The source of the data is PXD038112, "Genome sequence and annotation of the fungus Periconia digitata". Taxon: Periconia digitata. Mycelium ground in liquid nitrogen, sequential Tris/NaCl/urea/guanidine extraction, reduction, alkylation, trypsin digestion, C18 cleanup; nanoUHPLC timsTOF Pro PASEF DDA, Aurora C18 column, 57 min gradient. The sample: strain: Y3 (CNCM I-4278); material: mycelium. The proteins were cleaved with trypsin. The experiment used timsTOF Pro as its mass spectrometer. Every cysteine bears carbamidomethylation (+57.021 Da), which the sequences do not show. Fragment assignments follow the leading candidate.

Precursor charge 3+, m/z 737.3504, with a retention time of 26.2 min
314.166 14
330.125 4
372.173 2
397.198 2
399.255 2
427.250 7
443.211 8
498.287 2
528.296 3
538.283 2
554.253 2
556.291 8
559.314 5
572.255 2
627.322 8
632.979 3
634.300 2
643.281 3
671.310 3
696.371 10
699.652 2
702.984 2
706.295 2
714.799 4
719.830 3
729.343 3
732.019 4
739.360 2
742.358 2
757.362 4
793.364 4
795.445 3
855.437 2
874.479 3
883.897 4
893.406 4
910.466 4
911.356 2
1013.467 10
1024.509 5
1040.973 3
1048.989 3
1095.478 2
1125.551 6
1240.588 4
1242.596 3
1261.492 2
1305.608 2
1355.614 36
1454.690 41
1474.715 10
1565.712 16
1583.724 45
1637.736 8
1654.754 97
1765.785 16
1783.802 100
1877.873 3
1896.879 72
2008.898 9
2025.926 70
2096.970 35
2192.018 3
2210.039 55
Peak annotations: 559.31: y(5); 696.37: y(6); 795.45: y(7); 910.47: y(8); 1024.51: y(9); 1125.55: y(10); 1240.59: y(11); 1355.61: y(12); 1454.69: y(13); 1583.72: y(14); 1654.75: y(15); 1783.80: y(16); 1896.88: y(17); 2025.93: y(18); 1013.47: y(18)++; 2096.97: y(19); 1048.99: y(19)++; 314.17: b(3); 427.25: b(4); 556.29: b(5); 627.32: b(6); 855.44: b(8); 1765.79: b(16); 1565.71: y(14)-H2O; 1637.74: y(15)-NH3; 883.90: y(16)-NH3++; 2008.90: y(18)-NH3; 538.28: b(5)-H2O; 399.26: a(4); 528.30: a(5); 2210.04: p; 330.13: internal EAE; 372.17: internal ELE; 443.21: internal AELE
Proposed peptide: LAELEAEVDDTNDVHNAINK [very strong]
Modifications: none
Chemical formula: C92H148N26O37
Calculated monoisotopic mass: 2209.0499 Da
Precursor mass error: -9.3 ppm
Explained intensity: 89%
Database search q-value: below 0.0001
Source protein: Band 7 domain-containing protein (PDIGIT_LOCUS1029, A0A9W4XDM8)
Location: 389-408